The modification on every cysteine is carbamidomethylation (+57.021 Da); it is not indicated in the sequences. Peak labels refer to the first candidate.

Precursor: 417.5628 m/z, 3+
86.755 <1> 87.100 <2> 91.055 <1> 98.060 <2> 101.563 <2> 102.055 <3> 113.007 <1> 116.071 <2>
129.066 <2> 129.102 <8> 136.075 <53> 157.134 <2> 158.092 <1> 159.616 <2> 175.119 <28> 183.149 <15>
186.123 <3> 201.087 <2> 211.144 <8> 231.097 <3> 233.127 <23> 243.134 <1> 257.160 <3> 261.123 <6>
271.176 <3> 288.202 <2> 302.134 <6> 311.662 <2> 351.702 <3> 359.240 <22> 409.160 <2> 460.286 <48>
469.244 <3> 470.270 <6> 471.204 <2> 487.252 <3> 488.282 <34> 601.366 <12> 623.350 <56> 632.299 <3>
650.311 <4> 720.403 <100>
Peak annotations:
175.119	y(1)
288.202	y(2)
359.240	y(3)
488.282	y(4)
601.366	y(5)
186.123	b(2)
487.252	b(5)
650.311	b(6)
158.092	y(1)-NH3
271.176	y(2)-NH3
470.270	y(4)-H2O
469.244	b(5)-H2O
632.299	b(6)-H2O
302.134	int(TEA)
102.055	Imm-E
136.075	Imm-Y
Likeliest peptide: GKTEAYLEAIR 99%
Calculated mass: 1249.6667 Da
Error: -0.1 ppm
Explained intensity: 38%
Protein match: Secretogranin-3 (SCG3, Q8WXD2)
Precursor neutral mass: 1249.667 Da
Order not shown by the fragments: G1-K2, T3-A5

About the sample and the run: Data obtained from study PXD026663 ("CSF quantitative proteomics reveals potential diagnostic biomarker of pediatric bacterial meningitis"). Sampled organism(s): Homo sapiens. The sample: material: cerebrospinal fluid. The protease here was trypsin. The mass spectrometer was Q Exactive. Charge deconvolution was applied to those fragments whose charge was readable.